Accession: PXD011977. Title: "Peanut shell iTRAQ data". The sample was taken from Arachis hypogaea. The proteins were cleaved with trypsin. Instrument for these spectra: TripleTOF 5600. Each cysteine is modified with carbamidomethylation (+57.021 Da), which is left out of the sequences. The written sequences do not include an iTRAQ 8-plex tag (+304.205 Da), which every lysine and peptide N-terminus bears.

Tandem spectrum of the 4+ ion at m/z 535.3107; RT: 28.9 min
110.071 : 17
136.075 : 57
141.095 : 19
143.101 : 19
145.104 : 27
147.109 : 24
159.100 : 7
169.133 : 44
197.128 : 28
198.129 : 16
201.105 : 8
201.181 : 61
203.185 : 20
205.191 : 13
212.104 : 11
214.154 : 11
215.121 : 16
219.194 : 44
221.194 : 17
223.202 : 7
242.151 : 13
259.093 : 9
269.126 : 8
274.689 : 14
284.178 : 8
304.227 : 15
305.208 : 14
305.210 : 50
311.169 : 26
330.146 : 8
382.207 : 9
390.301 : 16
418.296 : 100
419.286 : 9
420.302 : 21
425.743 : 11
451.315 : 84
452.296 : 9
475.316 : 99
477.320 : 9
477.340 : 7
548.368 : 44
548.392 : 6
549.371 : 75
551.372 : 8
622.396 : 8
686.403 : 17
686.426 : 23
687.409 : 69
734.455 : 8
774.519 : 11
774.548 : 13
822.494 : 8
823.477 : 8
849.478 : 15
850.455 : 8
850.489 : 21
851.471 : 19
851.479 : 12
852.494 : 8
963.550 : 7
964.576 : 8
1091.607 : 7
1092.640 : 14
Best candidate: IGFFNNETHPLLK
Estimated probability: 90%
Formula: C86[13C]14H156N24[15N]2O25
Error: -0.4 ppm
Bond coverage: 5 of 12
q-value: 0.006
Taxon: Arachis hypogaea
Measured neutral mass: 2137.214 Da
Residues the ladder does not order: F4-H9, P10-L12
Fragment matches:
imm. H: 110.071
cleaved tag: 305.210
a1: 390.301
b1: 418.296
y1: 451.315
b2: 475.316
b3: 622.396
y4: 774.548